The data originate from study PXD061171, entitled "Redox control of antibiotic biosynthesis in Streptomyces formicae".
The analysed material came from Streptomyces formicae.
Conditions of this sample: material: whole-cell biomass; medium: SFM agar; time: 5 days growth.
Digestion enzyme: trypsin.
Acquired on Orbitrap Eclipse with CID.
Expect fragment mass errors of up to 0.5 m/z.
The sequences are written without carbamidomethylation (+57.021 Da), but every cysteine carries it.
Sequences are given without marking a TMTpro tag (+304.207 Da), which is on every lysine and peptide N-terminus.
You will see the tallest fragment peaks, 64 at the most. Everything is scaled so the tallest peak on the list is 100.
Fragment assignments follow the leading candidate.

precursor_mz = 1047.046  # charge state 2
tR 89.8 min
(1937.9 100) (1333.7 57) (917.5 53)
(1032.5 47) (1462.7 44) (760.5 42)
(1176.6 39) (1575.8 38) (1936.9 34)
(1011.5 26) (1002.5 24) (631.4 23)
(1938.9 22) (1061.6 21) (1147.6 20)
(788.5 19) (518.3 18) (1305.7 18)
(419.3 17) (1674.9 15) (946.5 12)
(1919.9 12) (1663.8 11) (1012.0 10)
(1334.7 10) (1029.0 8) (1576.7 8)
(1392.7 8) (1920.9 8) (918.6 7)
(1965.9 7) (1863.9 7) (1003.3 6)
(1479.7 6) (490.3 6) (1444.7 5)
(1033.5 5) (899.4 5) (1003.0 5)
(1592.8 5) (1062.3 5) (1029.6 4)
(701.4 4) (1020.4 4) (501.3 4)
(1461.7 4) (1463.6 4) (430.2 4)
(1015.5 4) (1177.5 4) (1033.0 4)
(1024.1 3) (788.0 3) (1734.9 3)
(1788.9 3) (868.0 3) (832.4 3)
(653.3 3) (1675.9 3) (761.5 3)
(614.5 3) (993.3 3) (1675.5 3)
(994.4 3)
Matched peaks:
| m/z | ion |
|---|---|
| 430.2 | y4 |
| 701.4 | y7 |
| 788.5 | y8 |
| 917.5 | y9 |
| 1032.5 | y10 |
| 1147.6 | y11 |
| 1333.7 | y12 |
| 1462.7 | y13 |
| 1575.8 | y14 |
| 1674.9 | y15 |
| 419.3 | b1 |
| 518.3 | b2 |
| 631.4 | b3 |
| 760.5 | b4 |
| 946.5 | b5 |
| 1061.6 | b6 |
| 1176.6 | b7 |
| 1305.7 | b8 |
| 1392.7 | b9 |
| 1479.7 | b10 |
| 1592.8 | b11 |
| 1663.8 | b12 |
| 1734.9 | b13 |
| 1002.5 | b15^2+ |
| 899.4 | y9-H2O |
| 1015.5 | y10-NH3 |
| 1444.7 | y13-H2O |
| 1461.7 | b10-H2O |
| 490.3 | a2 |
| 761.5 | b4 isotope |
| 1177.5 | b7 isotope |
| 1334.7 | y12 isotope |
| 1463.6 | y13 isotope |
| 1576.7 | y14 isotope |
Top candidate: NVLEWDDESSLAALRA
Confidence: 99%
Modified residues: only the fixed ones
Chemical formula: C85[13C]7H146N22[15N]2O31
Theoretical neutral mass: 2092.0761 Da
Intensity explained: 66%
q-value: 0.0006
Species: Streptomyces formicae
Neutral mass: 2092.077 Da
Termini: one end was not made by the enzyme
Stretches of unproven order: L14-R15